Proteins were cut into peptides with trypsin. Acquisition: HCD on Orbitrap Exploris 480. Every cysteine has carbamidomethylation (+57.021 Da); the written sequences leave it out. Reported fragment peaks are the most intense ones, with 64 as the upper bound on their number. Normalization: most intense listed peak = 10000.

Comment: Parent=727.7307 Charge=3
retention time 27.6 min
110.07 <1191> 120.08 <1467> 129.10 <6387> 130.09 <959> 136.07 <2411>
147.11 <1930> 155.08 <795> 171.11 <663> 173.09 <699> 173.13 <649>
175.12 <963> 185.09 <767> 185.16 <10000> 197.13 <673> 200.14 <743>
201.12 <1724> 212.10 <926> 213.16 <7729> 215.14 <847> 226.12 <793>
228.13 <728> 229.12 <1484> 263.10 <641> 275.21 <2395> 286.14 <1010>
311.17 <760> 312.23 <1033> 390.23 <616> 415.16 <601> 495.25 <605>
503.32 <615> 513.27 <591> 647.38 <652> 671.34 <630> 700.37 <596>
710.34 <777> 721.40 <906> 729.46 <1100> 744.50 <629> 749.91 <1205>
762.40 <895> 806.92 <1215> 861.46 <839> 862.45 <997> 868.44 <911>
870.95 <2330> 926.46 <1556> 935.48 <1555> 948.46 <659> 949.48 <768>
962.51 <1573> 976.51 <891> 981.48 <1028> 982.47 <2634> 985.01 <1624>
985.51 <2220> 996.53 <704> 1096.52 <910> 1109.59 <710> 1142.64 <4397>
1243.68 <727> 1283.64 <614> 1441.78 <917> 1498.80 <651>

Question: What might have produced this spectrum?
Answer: VIVEGANGPTTPDADKILDKK (99%)

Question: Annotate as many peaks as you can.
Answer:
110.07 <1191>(none) 120.08 <1467>(none) 129.10 <6387>(y1-H2O) 130.09 <959>(y1-NH3) 136.07 <2411>(none)
147.11 <1930>(y1) 155.08 <795>(int. GP) 171.11 <663>(none) 173.09 <699>(none) 173.13 <649>(none)
175.12 <963>(none) 185.09 <767>(none) 185.16 <10000>(a2) 197.13 <673>(none) 200.14 <743>(none)
201.12 <1724>(int. VE-CO) 212.10 <926>(none) 213.16 <7729>(b2) 215.14 <847>(none) 226.12 <793>(none)
228.13 <728>(none) 229.12 <1484>(int. VE) 263.10 <641>(none) 275.21 <2395>(y2) 286.14 <1010>(int. VEG)
311.17 <760>(none) 312.23 <1033>(b3) 390.23 <616>(y3) 415.16 <601>(none) 495.25 <605>(none)
503.32 <615>(y4) 513.27 <591>(none) 647.38 <652>(none) 671.34 <630>(none) 700.37 <596>(none)
710.34 <777>(none) 721.40 <906>(y13(2+)) 729.46 <1100>(none) 744.50 <629>(y6) 749.91 <1205>(y14(2+))
762.40 <895>(none) 806.92 <1215>(y15(2+)) 861.46 <839>(none) 862.45 <997>(y17-NH3(2+)) 868.44 <911>(none)
870.95 <2330>(y17(2+)) 926.46 <1556>(y18-H2O(2+)) 935.48 <1555>(y18(2+)) 948.46 <659>(none) 949.48 <768>(none)
962.51 <1573>(none) 976.51 <891>(y19-NH3(2+)) 981.48 <1028>(none) 982.47 <2634>(none) 985.01 <1624>(y19(2+))
985.51 <2220>(y19(2+) M+1) 996.53 <704>(none) 1096.52 <910>(none) 1109.59 <710>(none) 1142.64 <4397>(y10)
1243.68 <727>(y11) 1283.64 <614>(none) 1441.78 <917>(y13) 1498.80 <651>(y14)

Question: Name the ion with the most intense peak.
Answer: The identity of the m/z 185.16 peak is a2: the first 2 residues (VI), charge 1+, minus CO.

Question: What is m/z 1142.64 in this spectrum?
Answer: m/z 1142.64: y10, the last 10 residues (PDADKILDKK), charge 1+.